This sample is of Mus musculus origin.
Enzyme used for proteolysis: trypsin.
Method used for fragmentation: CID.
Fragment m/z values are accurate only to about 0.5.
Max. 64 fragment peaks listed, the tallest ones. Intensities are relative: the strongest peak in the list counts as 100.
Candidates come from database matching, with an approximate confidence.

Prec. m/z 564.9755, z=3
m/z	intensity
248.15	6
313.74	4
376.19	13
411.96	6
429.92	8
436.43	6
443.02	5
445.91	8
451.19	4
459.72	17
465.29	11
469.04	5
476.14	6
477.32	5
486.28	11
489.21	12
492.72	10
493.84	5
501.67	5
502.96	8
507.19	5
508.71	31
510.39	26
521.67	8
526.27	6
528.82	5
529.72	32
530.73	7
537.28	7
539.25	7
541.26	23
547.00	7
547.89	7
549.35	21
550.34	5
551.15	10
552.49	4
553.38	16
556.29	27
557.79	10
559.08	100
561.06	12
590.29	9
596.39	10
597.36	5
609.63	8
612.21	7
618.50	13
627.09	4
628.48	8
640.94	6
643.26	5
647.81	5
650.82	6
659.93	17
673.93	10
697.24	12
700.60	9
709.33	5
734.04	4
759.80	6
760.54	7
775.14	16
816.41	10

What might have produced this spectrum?
[TMT6plex]-IQYNGLTLDVDGR
Assignment confidence: very likely, 95%

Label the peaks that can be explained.
y4 445.91; y5 561.06; y7 775.14; b6^2+ 459.72; b7^2+ 510.39; b8-H2O^2+ 557.79; b10^2+ or y6 673.93; parent-H2O^3+ 559.08

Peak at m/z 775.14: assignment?
m/z: 775.14 | Ion: y7 | Description: the last 7 residues (TLDVDGR), charge 1+

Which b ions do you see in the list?
b6 and b7.

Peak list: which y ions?
y4, y5 and y7.

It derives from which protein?
Receptor-type tyrosine-protein phosphatase S (Ptprs, B0V2N1), residues 1043 to 1055.